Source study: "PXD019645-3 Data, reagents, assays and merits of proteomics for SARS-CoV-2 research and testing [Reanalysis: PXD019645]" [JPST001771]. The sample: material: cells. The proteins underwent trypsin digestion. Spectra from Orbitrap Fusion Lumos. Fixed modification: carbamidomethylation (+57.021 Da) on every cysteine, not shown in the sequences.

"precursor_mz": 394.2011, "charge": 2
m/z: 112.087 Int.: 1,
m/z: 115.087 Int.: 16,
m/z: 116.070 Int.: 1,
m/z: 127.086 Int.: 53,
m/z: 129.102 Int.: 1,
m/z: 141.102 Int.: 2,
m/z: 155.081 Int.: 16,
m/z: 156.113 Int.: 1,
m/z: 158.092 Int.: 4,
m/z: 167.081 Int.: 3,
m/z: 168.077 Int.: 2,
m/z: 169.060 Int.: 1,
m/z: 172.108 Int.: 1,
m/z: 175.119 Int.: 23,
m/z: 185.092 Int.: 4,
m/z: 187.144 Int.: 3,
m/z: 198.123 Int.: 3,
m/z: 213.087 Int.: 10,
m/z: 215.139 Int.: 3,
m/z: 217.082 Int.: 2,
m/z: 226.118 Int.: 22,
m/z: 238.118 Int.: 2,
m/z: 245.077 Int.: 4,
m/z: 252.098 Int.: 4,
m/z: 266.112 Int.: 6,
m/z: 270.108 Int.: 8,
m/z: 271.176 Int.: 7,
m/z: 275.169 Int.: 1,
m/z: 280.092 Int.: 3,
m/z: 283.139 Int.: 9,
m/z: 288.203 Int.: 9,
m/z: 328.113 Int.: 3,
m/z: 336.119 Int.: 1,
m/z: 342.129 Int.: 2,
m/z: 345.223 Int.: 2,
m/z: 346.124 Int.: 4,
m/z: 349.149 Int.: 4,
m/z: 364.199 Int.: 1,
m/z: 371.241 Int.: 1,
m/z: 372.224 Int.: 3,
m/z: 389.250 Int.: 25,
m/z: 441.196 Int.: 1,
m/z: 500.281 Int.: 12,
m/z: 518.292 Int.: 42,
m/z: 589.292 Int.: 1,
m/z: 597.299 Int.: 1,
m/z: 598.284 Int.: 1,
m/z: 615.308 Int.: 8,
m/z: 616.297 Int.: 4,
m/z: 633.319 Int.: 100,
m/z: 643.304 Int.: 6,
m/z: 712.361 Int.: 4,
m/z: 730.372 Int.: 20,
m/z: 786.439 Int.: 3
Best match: GPDETLR [0.99]
Modified residues: none
Molecular formula: C32H54N10O13
Theoretical neutral mass: 786.3872 Da
Share of listed intensity explained: 80%
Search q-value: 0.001
Neutral mass: 786.388 Da
Order not fixed by the main ion series: none
Assigned peaks: y(1) at 175.119, y(2) at 288.203, y(3) at 389.250, y(4) at 518.292, y(5) at 633.319, y(6) at 730.372, b(2) at 155.081, b(3) at 270.108, y(1)-NH3 at 158.092, y(2)-NH3 at 271.176, y(3)-H2O at 371.241, y(3)-NH3 at 372.224, y(4)-H2O at 500.281, y(5)-H2O at 615.308, y(5)-NH3 at 616.297, y(6)-H2O at 712.361, b(3)-H2O at 252.098, a(2) at 127.086, internal PD-CO at 185.092, internal TL-CO at 187.144, internal PD at 213.087, internal TL at 215.139, internal DE-CO at 217.082, internal DE at 245.077, internal DET-H2O at 328.113, internal PDE at 342.129, internal DET at 346.124, immonium R-NH3 at 112.087